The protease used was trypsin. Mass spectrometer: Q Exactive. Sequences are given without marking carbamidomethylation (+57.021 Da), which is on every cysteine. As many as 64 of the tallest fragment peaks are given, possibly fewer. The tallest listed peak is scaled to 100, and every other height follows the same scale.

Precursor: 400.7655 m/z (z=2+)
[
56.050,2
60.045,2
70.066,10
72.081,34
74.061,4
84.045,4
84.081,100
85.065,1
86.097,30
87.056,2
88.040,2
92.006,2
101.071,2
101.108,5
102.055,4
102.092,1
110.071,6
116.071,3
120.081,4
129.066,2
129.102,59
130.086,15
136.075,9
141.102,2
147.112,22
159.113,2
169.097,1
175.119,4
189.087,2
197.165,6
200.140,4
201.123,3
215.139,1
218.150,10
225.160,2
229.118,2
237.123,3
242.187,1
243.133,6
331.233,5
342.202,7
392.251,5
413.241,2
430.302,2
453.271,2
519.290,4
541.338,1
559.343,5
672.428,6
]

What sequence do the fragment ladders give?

The precursor, m/z 400.7655 with charge state 2+, has neutral mass 799.516 Da.

y ladder (C-terminus first), start = water + proton (19.018):
y1 147.112: +128.094 = K
y2 218.150: +71.038 = A
y3 331.233: +113.083 = L/I
y4 430.302: +99.069 = V
y5 559.343: +129.041 = E
y6 672.428: +113.085 = L/I
Subtracting the last y ion from MH+: 128.10 = K

For the matched peptide, KLEVLAK, the calculated mass is 799.517 Da. Caveat: nothing in these steps tells L from I.

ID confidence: 99%
Annotation: imm(V) at 72.081, imm(E-H2O) at 84.045, imm(K-NH3) at 84.081, imm(L/I) at 86.097, a1 at 101.108, imm(E) at 102.055, y1-H2O at 129.102, y1-NH3 at 130.086, y1 at 147.112, y2-H2O at 200.140, y2-NH3 at 201.123, y2 at 218.150, b2-NH3 at 225.160, b2 at 242.187, y3 at 331.233, int. LEV at 342.202, precursor-NH3++ at 392.251, int. EVLA at 413.241, y4 at 430.302, b4-NH3 at 453.271, y5-H2O at 541.338, y5 at 559.343, y6 at 672.428